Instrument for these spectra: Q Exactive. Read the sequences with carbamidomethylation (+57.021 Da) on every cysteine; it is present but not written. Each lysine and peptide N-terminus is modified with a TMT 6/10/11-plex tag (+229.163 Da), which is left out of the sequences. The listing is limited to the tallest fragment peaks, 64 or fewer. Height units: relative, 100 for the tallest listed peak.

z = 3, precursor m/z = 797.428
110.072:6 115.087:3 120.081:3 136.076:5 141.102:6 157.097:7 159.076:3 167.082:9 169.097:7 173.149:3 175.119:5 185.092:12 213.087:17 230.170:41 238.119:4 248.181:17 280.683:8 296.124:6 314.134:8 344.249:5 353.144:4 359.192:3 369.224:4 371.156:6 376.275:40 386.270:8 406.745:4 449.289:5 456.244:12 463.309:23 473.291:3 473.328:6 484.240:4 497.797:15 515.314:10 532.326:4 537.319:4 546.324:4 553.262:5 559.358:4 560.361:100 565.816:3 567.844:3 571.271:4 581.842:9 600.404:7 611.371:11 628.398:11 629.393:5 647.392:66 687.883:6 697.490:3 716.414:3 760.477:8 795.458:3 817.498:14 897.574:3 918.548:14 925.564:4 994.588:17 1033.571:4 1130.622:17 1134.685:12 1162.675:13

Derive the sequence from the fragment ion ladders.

The neutral mass is 2389.262 Da for the 3+ precursor at m/z 797.428.

y fragments, read from the C-terminus, starting with one water and one proton (19.018):
y1 376.275: +357.257 = K(+229.16)
y2 463.309: +87.034 = S
y3 560.361: +97.052 = P
y4 647.392: +87.031 = S
y5 760.477: +113.085 = L/I
y6 817.498: +57.021 = G
y7 918.548: +101.050 = T
y8 1033.571: +115.023 = D
y9 1130.622: +97.051 = P
The whole peptide (MH+) lies 1259.65 above the last y ion, matching an unresolved gap

The b-ion series, read from the N-terminus, with a start of 1.007 (one proton):
b1 386.270: +385.263 = R with the terminal +229.16
b2 515.314: +129.044 = E
b3 628.398: +113.084 = L/I
b 925.564: +297.166 = an unresolved gap

Between the cleavages of b 925.564 and y 1130.622, by the precursor mass: 335.09 = an unresolved gap

Putting the steps together: REL{297.166}{335.09}PDTGLSPSK. This is not a full sequence. Mass does not tell L from I, so L stands for either.

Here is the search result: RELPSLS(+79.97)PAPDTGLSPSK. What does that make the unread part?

PSL weighs 297.169, for the gap of 297.166.
S(+79.97)PA weighs 335.088, for the gap of 335.09.
The whole peptide comes to 2389.266 Da, against 2389.262 measured.

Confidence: confident, 99%
Interpreted peaks:
y1	376.275
y2	463.309
y3	560.361
y3^2+	280.683
y4	647.392
y5	760.477
y6	817.498
y7	918.548
y8	1033.571
y9	1130.622
y9^2+	565.816
b1	386.270
b2	515.314
b3	628.398
b5^2+	406.745
b6	925.564
b3-17	611.371
b5-17	795.458
b7-98	994.588
b7-98^2+	497.797
b8-98^2+	546.324
b9-98	1162.675
b9-98^2+	581.842
b11-98^2+	687.883
a3	600.404
a6	897.574
int. PA-28	141.102
int. PS-28	157.097
int. TG	159.076
int. PS-18	167.082
int. PA	169.097
int. PS	185.092
int. PD	213.087
int. PDT-18	296.124
int. PDT	314.134
int. TGLS	359.192
int. PDTG	371.156
int. PDTGL	484.240
int. PDTGLS	571.271
cleaved tag	230.170
b3 M+1	629.393